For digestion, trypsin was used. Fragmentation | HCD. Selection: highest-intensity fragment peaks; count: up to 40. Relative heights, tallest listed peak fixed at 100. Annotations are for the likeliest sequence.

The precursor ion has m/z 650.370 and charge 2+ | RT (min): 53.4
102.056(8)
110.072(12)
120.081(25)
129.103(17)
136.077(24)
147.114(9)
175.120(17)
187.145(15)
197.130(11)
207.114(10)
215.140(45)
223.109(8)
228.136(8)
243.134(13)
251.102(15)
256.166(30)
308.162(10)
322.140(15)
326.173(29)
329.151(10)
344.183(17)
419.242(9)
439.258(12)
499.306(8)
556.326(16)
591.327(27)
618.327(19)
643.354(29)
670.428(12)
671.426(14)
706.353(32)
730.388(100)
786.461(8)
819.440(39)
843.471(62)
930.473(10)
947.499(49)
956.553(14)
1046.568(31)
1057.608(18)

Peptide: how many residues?
12 residues long.

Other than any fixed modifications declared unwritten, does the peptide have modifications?
Negative.

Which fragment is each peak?
y1+ +R at 175.12, y4+ +PNL at 499.31, y5+ +G at 556.33, y6+ +S at 643.35, y7+ +S at 730.39, y8+ +L at 843.47, y9+ +L at 956.55, y10+ +T at 1057.61, b2+ +EL at 243.13, b3+ +T at 344.18, b3-H2O+ at 326.17, b4-H2O+ at 439.26, a1+ at 102.06, a2+ at 215.14, int(NL) at 228.14

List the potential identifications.
ELTLLSSGPNLR
ID confidence: 99%
Next best: nothing close

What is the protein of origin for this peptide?
Mitochondrial metal transporter 1 (MMT1, Q03218), residues 420 to 431.

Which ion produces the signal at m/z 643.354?
The peak at m/z 643.354 comes from y6+, that is, the last 6 residues (SGPNLR), charge 1+.

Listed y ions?
y1, y4, y5, y6, y7, y8, y9 and y10.